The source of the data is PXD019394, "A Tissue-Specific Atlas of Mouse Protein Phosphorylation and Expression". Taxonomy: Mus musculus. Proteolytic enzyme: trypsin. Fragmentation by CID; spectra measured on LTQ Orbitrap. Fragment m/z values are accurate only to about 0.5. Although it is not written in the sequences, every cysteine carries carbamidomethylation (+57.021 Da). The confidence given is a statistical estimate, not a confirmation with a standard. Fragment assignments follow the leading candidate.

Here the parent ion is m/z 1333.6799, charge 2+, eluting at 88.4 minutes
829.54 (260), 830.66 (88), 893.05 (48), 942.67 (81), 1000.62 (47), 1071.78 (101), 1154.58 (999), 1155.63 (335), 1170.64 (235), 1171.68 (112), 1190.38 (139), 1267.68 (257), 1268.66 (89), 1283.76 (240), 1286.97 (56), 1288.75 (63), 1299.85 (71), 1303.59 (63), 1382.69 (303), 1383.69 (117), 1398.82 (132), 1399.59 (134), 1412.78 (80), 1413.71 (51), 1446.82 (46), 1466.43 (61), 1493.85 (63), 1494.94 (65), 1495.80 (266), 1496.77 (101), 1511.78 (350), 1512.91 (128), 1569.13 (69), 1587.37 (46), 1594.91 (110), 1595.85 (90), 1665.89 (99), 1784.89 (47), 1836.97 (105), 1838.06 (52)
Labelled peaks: 829.54 is y7, 942.67 is y8, 1154.58 is y10, 1267.68 is y11, 1382.69 is y12, 1495.80 is y13, 1594.91 is y14, 1665.89 is y15, 1000.62 is b9, 1170.64 is b11, 1283.76 is b12, 1398.82 is b13, 1511.78 is b14, 1836.97 is b17, 1493.85 is b14-H2O, 830.66 is y7 isotope, 1155.63 is y10 isotope, 1171.68 is b11 isotope, 1268.66 is y11 isotope, 1383.69 is y12 isotope, 1496.77 is y13 isotope, 1512.91 is b14 isotope, 1595.85 is y14 isotope, 1838.06 is b17 isotope
Best hit: MVEEIGVELAVLDLPDLPEDELAR isolated at M+1, about even, 40%
Measured neutral mass: 2665.345 Da (M+1 peak)